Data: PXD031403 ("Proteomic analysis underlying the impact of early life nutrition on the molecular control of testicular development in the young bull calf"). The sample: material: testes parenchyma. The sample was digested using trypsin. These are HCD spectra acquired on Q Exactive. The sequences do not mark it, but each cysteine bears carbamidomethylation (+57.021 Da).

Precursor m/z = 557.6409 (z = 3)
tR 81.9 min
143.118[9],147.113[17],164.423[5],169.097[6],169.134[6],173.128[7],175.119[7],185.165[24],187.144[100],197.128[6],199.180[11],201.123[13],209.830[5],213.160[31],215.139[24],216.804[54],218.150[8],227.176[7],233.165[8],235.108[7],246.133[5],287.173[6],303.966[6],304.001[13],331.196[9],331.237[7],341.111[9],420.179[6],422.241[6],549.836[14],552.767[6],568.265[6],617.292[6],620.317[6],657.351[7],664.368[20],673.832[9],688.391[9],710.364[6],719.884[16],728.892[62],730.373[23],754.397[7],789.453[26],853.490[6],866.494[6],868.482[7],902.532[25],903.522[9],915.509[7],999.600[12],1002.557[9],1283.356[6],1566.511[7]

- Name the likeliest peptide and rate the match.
  TLENDVAELRAQLAK [99%]

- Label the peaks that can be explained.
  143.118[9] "?",147.113[17] "y1",164.423[5] "?",169.097[6] "?",169.134[6] "?",173.128[7] "?",175.119[7] "?",185.165[24] "?",187.144[100] "a2",197.128[6] "b2-H2O",199.180[11] "?",201.123[13] "y2-NH3",209.830[5] "?",213.160[31] "?",215.139[24] "b2",216.804[54] "?",218.150[8] "y2",227.176[7] "?",233.165[8] "?",235.108[7] "?",246.133[5] "?",287.173[6] "?",303.966[6] "?",304.001[13] "?",331.196[9] "?",331.237[7] "y3",341.111[9] "?",420.179[6] "?",422.241[6] "?",549.836[14] "y10²⁺",552.767[6] "?",568.265[6] "?",617.292[6] "?",620.317[6] "?",657.351[7] "?",664.368[20] "y12²⁺",673.832[9] "?",688.391[9] "?",710.364[6] "?",719.884[16] "y13-H2O²⁺",728.892[62] "y13²⁺",730.373[23] "?",754.397[7] "b14-NH3²⁺",789.453[26] "?",853.490[6] "?",866.494[6] "?",868.482[7] "?",902.532[25] "?",903.522[9] "?",915.509[7] "?",999.600[12] "y9",1002.557[9] "?",1283.356[6] "?",1566.511[7] "?"

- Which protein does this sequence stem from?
  Lamin-B2 (LMNB2, F1MJI7), residues 176 to 190.

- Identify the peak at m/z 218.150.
  The peak at m/z 218.150 comes from y2, that is, the last 2 residues (AK), charge 1+.

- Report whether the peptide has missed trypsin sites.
  1 in total, after R10.

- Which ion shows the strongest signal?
  Ion: a2. m/z: 187.144. Corresponds to the first 2 residues (TL), charge 1+, minus CO.